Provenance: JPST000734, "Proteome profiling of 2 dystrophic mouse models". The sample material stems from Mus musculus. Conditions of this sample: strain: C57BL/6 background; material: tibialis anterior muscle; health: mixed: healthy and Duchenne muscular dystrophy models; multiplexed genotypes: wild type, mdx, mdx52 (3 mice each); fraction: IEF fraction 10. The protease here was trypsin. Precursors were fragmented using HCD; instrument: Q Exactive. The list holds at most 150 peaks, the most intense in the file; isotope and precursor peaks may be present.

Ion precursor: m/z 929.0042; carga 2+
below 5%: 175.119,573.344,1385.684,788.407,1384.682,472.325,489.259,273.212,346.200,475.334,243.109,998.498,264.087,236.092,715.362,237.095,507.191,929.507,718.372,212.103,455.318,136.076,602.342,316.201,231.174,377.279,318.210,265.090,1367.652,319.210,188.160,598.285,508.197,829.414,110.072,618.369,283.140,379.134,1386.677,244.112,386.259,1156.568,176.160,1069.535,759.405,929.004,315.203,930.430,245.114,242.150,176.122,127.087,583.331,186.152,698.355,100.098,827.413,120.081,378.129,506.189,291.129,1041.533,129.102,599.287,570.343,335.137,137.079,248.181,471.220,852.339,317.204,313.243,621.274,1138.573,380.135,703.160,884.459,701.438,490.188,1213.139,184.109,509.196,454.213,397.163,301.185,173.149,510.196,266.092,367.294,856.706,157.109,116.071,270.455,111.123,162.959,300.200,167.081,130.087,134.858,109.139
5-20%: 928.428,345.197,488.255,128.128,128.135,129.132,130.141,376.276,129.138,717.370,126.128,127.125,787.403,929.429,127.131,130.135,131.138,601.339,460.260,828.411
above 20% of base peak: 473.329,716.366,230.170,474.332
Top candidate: (+229.16)-DE(+14.02)IDAPNASLDPK(+229.16)
Reliability: high, 90%
Other possibilities: none in contention
Chemical formula: C75[13C]8H135N17[15N]2O28
Backbone bonds with an ion: 11 of 12
From protein: Titin (Ttn, A2ASS6)
Order not shown by the fragments: L10-D11
Ions assigned: 376.28 -> y1, 473.33 -> y2, 701.44 -> y4, 345.20 -> b1, 488.26 -> b2, 601.34 -> b3, 716.37 -> b4, 787.40 -> b5, 884.46 -> b6, 998.50 -> b7, 1069.54 -> b8, 1156.57 -> b9, 1384.68 -> b11, 455.32 -> y2-H2O, 570.34 -> y3-H2O, 583.33 -> b3-H2O, 698.36 -> b4-H2O, 1367.65 -> b11-NH3, 460.26 -> a2, 573.34 -> a3, 759.41 -> a5, 929.00 -> precursor++, 184.11 -> int. PN-CO, 212.10 -> int. PN, 283.14 -> int. APN, 598.29 -> int. PNASLD, 230.17 -> cleaved tag, 126.13 -> reporter, 127.13 -> reporter, 127.13 -> reporter, 128.13 -> reporter, 128.14 -> reporter, 129.13 -> reporter, 129.14 -> reporter, 130.14 -> reporter, 130.14 -> reporter, 131.14 -> reporter, 231.17 -> cleaved tag isotope, 346.20 -> b1 isotope, 377.28 -> y1 isotope, 474.33 -> y2 isotope, 475.33 -> y2 2nd isotope, 489.26 -> b2 isotope, 599.29 -> int. PNASLD isotope, 602.34 -> b3 isotope, 717.37 -> b4 isotope, 718.37 -> b4 2nd isotope, 788.41 -> b5 isotope, 1385.68 -> b11 isotope, 1386.68 -> b11 2nd isotope